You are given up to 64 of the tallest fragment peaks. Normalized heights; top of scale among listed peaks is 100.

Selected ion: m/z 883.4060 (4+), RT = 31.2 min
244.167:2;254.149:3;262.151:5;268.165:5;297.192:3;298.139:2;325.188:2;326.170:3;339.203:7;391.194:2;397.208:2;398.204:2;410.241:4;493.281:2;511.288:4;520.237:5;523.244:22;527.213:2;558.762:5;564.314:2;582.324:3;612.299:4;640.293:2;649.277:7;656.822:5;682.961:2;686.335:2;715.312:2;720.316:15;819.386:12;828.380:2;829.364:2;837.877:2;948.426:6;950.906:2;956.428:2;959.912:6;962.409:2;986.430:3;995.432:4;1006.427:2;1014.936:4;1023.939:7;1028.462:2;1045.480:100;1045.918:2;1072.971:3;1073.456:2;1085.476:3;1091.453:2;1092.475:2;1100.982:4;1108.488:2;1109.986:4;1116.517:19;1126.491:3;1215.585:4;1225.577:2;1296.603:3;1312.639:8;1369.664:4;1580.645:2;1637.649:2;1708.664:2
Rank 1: ATPQIASDSEQEKGTSSEEDAGPVAPEVAEEESR
Confidence: 99%
Competing matches: n/a
PTMs: none
Calculated monoisotopic mass: 3529.5816 Da
Share of listed intensity explained: 77%
Source protein: Uncharacterized protein (TGGT1_244280, A0A125YI20)
Protein's organism: Toxoplasma gondii
Measured neutral mass: 3529.595 Da
Residues whose order the peaks leave open: A1-Q4, S7-A21, S33-R34
Peak labels: y9 1045.480, y9 2+ 523.244, y10 1116.517, y6 720.316, y7 819.386, y12 1312.639, internal-PQI 339.203, y5 649.277, y8 948.426, y10 2+ 558.762, y12 2+ 656.822, internal-PVA 268.165, y2 262.151, y4 520.237, y13 1369.664, b22-H2O 2+ 1100.982, b5 511.288, internal-PQIASD 612.299, y11 1215.585, internal-PQIA 410.241, b22 2+ 1109.986, internal-PEV 326.170, internal-GPV 254.149, b6 582.324, y3 391.194, b5-H2O 493.281, internal-APE 298.139, b4 398.204, b6-H2O 564.314, internal-AGPV 325.188, internal-VAPE 397.208, y9-NH3 1028.462

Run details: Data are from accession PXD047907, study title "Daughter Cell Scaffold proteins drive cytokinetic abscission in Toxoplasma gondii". This one is from Toxoplasma gondii GT1. Tachyzoite lysates immunoprecipitated with anti-HA (Protein A beads); inputs urea/trypsin digested, IPs digested with iST kit (Trypsin/LysC); nanoLC C18 90 min gradient on Q Exactive HF, DDA top20 HCD. Experimental condition: material: tachyzoites. Enzyme used for proteolysis: trypsin.